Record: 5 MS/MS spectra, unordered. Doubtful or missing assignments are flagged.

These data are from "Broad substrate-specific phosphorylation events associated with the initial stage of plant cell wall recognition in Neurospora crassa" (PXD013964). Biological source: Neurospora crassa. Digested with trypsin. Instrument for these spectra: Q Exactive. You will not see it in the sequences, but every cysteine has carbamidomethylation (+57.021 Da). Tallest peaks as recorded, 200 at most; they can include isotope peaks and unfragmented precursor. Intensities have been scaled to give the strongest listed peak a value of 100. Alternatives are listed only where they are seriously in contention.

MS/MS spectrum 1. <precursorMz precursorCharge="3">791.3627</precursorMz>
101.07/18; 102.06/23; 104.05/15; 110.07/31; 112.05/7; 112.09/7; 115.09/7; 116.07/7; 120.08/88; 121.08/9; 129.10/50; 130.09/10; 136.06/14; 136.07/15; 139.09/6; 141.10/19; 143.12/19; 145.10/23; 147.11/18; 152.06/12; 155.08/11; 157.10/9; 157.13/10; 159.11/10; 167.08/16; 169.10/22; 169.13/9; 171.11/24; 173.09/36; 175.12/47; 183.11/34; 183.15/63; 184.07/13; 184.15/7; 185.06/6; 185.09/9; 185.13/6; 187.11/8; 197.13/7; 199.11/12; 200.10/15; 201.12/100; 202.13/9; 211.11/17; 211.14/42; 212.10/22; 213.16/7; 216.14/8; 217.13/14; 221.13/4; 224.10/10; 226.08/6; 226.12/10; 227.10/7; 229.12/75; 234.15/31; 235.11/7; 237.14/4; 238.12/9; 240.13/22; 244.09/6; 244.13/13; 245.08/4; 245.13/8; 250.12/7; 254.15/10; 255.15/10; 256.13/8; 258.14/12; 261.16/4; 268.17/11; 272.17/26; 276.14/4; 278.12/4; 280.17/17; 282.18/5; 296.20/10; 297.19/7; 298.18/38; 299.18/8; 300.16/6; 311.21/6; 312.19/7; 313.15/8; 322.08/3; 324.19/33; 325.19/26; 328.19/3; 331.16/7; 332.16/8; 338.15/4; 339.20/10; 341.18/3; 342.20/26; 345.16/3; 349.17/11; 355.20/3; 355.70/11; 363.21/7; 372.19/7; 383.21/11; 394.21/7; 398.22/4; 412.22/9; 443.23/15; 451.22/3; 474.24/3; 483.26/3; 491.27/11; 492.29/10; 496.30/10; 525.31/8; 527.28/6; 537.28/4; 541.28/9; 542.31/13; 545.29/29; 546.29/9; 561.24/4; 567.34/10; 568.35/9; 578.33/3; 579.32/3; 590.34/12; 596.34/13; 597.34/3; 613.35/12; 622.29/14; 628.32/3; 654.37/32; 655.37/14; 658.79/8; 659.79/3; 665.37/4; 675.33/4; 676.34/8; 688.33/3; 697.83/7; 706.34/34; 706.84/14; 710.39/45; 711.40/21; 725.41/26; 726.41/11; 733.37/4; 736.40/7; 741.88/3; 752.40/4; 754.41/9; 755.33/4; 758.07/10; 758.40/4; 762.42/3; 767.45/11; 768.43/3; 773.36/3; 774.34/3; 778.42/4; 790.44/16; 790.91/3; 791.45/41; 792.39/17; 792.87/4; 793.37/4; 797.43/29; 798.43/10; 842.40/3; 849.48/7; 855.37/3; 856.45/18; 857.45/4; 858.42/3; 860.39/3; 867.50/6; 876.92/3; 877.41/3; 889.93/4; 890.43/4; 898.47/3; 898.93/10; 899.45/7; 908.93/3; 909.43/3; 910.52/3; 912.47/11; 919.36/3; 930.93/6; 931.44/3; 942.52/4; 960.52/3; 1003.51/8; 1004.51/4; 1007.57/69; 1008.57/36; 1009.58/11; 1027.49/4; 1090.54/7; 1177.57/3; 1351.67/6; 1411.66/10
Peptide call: unassigned

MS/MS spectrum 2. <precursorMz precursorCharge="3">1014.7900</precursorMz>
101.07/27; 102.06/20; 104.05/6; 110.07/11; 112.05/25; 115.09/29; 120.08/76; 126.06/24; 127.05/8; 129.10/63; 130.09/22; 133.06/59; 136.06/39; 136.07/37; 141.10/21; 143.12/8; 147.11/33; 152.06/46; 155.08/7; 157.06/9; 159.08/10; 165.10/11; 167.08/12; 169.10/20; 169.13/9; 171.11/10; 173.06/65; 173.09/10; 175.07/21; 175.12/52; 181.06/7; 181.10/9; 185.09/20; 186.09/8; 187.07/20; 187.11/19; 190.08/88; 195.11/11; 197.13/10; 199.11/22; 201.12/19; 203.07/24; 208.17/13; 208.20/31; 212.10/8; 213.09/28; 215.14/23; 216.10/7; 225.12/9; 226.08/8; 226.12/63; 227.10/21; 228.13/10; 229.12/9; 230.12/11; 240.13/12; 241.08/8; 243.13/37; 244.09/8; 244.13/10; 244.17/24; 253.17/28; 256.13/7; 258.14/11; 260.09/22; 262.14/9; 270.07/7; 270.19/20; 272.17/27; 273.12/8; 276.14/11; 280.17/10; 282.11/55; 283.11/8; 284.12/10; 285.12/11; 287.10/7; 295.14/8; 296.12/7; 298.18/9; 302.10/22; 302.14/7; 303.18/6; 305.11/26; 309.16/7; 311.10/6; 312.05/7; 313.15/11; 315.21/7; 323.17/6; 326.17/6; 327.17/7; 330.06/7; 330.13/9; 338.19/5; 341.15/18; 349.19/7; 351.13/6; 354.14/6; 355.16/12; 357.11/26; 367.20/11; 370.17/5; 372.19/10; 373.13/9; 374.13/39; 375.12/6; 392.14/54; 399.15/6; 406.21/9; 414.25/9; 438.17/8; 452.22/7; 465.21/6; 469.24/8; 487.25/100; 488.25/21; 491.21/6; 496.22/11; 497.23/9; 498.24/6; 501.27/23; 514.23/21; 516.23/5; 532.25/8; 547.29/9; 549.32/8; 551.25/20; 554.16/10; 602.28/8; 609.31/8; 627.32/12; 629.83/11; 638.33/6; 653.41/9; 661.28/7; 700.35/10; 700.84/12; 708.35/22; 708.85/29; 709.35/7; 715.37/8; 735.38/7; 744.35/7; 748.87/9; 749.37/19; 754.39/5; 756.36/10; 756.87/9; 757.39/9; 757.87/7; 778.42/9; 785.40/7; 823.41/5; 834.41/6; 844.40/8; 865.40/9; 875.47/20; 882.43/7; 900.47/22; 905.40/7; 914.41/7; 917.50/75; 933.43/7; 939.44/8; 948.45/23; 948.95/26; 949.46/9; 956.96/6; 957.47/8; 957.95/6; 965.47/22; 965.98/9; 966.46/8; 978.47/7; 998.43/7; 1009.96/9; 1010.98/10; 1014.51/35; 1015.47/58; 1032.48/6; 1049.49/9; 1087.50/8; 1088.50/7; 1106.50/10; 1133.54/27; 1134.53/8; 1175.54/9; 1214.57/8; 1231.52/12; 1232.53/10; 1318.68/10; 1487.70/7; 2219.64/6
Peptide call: no confident match

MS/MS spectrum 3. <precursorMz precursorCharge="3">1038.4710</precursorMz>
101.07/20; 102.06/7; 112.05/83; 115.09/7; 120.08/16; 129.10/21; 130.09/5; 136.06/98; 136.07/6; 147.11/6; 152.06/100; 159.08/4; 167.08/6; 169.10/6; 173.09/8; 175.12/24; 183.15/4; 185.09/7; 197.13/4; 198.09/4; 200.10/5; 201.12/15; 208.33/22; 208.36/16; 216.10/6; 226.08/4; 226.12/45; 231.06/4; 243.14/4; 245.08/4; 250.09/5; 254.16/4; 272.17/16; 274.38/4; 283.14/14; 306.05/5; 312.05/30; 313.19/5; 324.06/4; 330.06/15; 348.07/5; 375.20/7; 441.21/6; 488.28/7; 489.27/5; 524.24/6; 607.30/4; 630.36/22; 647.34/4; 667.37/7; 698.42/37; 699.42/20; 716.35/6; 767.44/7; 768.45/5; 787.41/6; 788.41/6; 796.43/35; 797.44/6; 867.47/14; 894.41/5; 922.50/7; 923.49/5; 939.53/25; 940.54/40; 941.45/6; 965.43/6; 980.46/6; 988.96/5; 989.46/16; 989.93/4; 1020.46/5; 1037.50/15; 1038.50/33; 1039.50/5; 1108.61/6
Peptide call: TGGPQTTSPAAQSTASAS(+79.97)PQIQAPS(+79.97)PETKR at M+1 (confidence 0.40) / TGGPQTTS(+79.97)PAAQSTASASPQIQAPS(+79.97)PETKR at M+1 (confidence 0.25) / TGGPQTTSPAAQSTAS(+79.97)ASPQIQAPS(+79.97)PETKR at M+1 (confidence 0.05) / TGGPQTT(+79.97)SPAAQSTASASPQIQAPS(+79.97)PETKR at M+1 (confidence 0.05)
Positional isomers that this scan does not fully resolve.
Fragment assignments, assuming the first: 175.12 y1+, 630.36 y5+, 894.41 y7+, 965.43 y8+, 716.35 y12++, 159.08 b2+, 216.10 b3+, 441.21 b5+, 796.43 y7-H3PO4+, 867.47 y8-H3PO4+, 1108.61 y10-H3PO4+, 667.37 y12-H3PO4++, 198.09 b3-H2O+, 524.24 b6-H2O+, 101.07 imm Q, 102.06 imm E

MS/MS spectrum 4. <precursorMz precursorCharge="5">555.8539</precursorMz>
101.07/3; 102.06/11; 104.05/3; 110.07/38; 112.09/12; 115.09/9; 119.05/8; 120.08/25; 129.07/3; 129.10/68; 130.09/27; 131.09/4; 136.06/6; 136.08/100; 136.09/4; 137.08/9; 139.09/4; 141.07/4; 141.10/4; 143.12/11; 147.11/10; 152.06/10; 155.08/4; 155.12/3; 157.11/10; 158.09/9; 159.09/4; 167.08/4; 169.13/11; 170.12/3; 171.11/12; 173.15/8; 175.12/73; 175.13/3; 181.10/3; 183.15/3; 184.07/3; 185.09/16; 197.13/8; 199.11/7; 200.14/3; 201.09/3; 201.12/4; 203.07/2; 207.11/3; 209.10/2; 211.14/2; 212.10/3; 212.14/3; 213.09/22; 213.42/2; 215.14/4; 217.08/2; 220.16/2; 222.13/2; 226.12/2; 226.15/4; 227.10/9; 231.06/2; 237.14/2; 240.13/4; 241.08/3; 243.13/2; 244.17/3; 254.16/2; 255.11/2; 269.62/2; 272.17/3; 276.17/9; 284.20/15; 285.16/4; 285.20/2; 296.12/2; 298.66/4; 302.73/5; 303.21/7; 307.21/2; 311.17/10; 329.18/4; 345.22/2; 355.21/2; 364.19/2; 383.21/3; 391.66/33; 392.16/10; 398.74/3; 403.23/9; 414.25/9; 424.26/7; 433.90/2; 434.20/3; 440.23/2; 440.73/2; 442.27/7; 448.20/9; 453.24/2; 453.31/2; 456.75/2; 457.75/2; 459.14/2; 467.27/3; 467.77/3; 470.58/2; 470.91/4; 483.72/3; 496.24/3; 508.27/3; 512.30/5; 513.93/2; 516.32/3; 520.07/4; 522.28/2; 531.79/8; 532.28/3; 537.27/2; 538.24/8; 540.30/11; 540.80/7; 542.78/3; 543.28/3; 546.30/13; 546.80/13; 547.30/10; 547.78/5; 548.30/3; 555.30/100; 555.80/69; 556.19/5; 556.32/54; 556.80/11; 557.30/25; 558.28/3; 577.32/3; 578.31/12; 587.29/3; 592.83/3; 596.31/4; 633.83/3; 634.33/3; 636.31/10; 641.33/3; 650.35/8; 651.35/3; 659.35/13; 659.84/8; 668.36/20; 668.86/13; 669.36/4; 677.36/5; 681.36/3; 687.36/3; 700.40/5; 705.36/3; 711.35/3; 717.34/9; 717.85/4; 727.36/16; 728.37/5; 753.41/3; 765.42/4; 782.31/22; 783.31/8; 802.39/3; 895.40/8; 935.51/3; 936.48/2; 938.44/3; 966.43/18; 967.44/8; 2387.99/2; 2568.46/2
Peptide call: RHEDEDLAYPDPERPSS(+79.97)PSLLDR at M+1 (confidence 0.80)
Fragment assignments: 175.12 y1+, 403.23 y3+, 516.32 y4+, 700.40 y6+, 434.20 y7++, 717.34 y12++, 538.24 b4+, 269.62 b4++, 782.31 b6+, 391.66 b6++, 895.40 b7+, 448.20 b7++, 966.43 b8+, 483.72 b8++, 157.11 y1-H2O+, 158.09 y1-NH3+, 668.36 y12-H3PO4++, 102.06 imm E, 110.07 imm H, 112.09 imm R-NH3, 136.08 imm Y, 137.08 imm Y iso1, 392.16 b6++ iso1, 668.86 y12-H3PO4++ iso1, 669.36 y12-H3PO4++ iso2, 717.85 y12++ iso1, 783.31 b6+ iso1, 967.44 b8+ iso1

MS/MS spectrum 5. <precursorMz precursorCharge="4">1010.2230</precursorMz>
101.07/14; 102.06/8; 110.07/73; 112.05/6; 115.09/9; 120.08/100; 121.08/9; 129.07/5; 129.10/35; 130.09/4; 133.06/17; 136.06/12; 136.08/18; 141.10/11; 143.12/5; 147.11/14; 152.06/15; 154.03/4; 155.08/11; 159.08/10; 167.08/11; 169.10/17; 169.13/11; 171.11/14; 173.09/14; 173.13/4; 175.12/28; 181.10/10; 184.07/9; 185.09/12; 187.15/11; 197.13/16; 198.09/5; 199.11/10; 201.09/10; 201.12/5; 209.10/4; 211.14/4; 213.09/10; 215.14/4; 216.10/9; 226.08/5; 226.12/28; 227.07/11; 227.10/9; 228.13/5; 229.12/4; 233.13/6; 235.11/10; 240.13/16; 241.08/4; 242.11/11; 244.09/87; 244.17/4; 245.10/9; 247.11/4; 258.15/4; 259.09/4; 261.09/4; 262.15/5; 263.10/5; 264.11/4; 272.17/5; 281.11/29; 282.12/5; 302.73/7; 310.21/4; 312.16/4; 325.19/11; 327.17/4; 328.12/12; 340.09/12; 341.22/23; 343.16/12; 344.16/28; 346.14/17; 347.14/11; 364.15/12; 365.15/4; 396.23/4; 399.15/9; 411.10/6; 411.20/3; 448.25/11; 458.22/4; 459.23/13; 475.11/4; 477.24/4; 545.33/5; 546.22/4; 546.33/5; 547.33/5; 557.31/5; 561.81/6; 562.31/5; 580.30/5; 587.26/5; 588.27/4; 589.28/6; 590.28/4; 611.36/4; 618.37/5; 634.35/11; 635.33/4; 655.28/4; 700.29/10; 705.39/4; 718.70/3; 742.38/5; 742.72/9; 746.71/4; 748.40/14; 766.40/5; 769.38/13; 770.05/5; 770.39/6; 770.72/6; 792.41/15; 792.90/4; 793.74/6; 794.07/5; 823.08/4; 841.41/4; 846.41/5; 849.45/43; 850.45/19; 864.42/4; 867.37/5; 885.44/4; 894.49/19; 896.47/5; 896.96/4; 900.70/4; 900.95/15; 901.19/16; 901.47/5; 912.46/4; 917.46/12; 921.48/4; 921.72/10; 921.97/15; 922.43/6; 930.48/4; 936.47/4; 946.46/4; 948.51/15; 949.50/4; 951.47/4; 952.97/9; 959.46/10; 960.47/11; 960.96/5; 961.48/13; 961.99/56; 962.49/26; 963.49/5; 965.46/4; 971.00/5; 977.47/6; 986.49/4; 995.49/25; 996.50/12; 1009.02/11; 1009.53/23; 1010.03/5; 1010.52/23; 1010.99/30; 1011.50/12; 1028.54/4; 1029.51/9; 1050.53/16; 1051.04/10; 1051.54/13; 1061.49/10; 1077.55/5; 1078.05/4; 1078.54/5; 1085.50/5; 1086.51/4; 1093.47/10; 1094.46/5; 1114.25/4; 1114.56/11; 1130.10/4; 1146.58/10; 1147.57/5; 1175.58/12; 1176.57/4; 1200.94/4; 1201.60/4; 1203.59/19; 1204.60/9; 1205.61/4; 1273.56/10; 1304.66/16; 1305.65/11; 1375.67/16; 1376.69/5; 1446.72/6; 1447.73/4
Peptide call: SAT(+79.97)PYGQNHAGSAIPRPVLETQHAATGS(+79.97)EVGSASVSVSR at M+1 (confidence 0.60) / S(+79.97)ATPYGQNHAGSAIPRPVLETQHAATGS(+79.97)EVGSASVSVSR at M+1 (confidence 0.15)
Positional isomers that this scan does not fully resolve.
Fragment assignments, assuming the first: 175.12 y1+, 262.15 y2+, 448.25 y4+, 634.35 y6+, 705.39 y7+, 792.41 y8+, 849.45 y9+, 948.51 y10+, 1077.55 y11+, 977.47 y29+++, 1146.58 y34+++, 159.08 b2+, 340.09 b3+, 1203.59 y13-H3PO4+, 1304.66 y14-H3PO4+, 1375.67 y15-H3PO4+, 1446.72 y16-H3PO4+, 242.11 b3-H3PO4+, 198.09 internal AGS-H2O, 216.10 internal AGS, 240.13 internal ASV-H2O, 258.15 internal ASV, 310.21 internal PVL, 101.07 imm Q, 102.06 imm E, 110.07 imm H, 136.08 imm Y, 850.45 y9+ iso1, 949.50 y10+ iso1, 1204.60 y13-H3PO4+ iso1, 1205.61 y13-H3PO4+ iso2, 1447.73 y16-H3PO4+ iso1